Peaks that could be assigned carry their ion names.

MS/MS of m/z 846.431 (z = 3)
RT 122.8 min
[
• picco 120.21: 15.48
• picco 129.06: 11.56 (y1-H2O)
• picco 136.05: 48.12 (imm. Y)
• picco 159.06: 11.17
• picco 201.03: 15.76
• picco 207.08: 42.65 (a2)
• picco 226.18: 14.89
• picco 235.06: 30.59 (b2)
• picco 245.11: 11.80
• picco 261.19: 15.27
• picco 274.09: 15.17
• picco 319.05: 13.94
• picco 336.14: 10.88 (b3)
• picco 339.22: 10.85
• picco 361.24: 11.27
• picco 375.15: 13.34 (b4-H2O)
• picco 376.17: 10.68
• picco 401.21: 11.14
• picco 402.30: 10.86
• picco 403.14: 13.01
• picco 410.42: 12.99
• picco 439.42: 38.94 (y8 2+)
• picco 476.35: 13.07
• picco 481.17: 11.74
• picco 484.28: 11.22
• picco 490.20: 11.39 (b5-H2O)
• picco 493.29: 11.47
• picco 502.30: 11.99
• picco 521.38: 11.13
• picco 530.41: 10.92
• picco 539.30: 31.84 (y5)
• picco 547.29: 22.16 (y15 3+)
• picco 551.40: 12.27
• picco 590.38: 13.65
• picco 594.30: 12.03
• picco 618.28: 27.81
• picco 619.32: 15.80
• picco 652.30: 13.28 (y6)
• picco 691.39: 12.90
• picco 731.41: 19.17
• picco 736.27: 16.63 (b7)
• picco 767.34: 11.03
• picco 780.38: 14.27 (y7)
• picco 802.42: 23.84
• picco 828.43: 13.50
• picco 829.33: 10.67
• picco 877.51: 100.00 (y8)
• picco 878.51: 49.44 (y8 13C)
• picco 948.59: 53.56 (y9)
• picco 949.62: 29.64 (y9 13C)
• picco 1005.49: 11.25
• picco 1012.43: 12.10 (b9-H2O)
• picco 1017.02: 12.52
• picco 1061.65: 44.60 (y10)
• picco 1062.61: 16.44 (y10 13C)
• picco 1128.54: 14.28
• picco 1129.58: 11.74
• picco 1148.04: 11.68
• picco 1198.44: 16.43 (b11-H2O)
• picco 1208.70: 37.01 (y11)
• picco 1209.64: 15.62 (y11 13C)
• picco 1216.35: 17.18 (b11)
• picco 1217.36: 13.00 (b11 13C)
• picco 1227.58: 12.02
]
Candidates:
1. YATGDEVYMADLFLAPQIHAAIK (secure, 99%)
Modifications: none | Molecular formula: C117H177N27O34S | Taxon: Solanum lycopersicum | Precursor neutral mass: 2536.271 Da

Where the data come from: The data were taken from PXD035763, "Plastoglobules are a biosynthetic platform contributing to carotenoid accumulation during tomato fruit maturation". Sampled organism(s): Solanum lycopersicum. Sample conditions: strain: Micro-Tom; material: fruit plastoglobules. Enzyme used for proteolysis: trypsin. These spectra were measured on Orbitrap Exploris 480. Fragment masses are of low resolution, good to about 0.5 m/z.